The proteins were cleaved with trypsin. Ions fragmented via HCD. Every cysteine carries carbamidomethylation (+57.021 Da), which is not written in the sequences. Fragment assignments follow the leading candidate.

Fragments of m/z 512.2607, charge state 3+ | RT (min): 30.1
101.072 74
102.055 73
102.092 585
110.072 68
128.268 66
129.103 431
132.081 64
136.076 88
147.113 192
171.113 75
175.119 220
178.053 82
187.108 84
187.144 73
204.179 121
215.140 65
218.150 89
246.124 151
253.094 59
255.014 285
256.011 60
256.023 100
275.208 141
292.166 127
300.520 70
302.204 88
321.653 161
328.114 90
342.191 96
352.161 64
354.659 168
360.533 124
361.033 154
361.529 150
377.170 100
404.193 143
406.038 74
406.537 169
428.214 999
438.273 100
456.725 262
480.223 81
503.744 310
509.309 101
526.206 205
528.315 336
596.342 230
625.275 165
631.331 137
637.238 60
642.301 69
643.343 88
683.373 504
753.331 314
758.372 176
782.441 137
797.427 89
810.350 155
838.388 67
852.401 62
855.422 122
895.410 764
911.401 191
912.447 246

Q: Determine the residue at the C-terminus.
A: Lysine (K).

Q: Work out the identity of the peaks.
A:
* 147.11 = y1 +K
* 275.21 = y2 +K
* 438.27 = y3 +Y
* 509.31 = y4 +A
* 596.34 = y5 +S
* 683.37 = y6 +S
* 342.19 = y6²⁺
* 782.44 = y7 +V
* 631.33 = y11²⁺
* 526.21 = b4
* 625.28 = b5 +V
* 753.33 = b6 +Q
* 377.17 = b6²⁺
* 852.40 = b7 +V
* 129.10 = y1-H2O
* 246.12 = a2
* 352.16 = internal HDV
* 480.22 = internal HDVQ
* 101.07 = imm Q
* 110.07 = imm H
* 136.08 = imm Y

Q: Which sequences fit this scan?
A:
1. SWHDVQVSSAYKK (confident, 99%)

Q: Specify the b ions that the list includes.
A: b4, b5, b6 and b7.